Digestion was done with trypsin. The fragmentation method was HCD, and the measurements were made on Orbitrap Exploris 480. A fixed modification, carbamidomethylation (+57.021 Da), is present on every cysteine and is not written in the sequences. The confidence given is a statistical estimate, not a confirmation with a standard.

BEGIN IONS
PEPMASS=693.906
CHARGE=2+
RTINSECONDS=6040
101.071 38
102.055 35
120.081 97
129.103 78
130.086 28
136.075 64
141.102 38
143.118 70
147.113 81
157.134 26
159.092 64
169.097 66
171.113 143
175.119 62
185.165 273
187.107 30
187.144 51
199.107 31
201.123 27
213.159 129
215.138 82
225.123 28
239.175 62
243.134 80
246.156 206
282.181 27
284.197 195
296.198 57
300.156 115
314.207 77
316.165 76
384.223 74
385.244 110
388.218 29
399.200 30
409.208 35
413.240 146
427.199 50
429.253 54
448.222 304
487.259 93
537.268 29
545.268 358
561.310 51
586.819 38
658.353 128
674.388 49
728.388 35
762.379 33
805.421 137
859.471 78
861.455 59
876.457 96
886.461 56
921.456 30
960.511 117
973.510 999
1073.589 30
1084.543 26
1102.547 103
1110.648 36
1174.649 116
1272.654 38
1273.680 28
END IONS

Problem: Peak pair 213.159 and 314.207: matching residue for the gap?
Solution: Peak-to-peak difference 101.048; matches threonine (T), residue mass 101.048.

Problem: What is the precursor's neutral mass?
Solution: (m/z − 1.00728) × 2 = 1385.797 Da.

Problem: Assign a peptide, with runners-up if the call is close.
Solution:
* VITLTNALLPGM[Oxidation]K (near certain)

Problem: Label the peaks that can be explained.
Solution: 129.10 y1-18, 130.09 y1-17, 147.11 y1, 185.17 a2, 213.16 b2, 296.20 b3-18, 314.21 b3, 384.22 y4-64, 448.22 y4, 561.31 y5, 674.39 y6, 859.47 y8, 960.51 y9, 1073.59 y10, 1110.65 y11-64, 1174.65 y11
Probable second peptide in the scan: IGIEPAFLPSDAR, charge 2, m/z 693.37; its peaks: 171.11 b2, 175.12 y1, 246.16 y2, 284.20 b3, 413.24 b4, 545.27 y5, 658.35 y6, 805.42 y7, 876.46 y8, 973.51 y9, 1102.55 y10, 1272.65 y12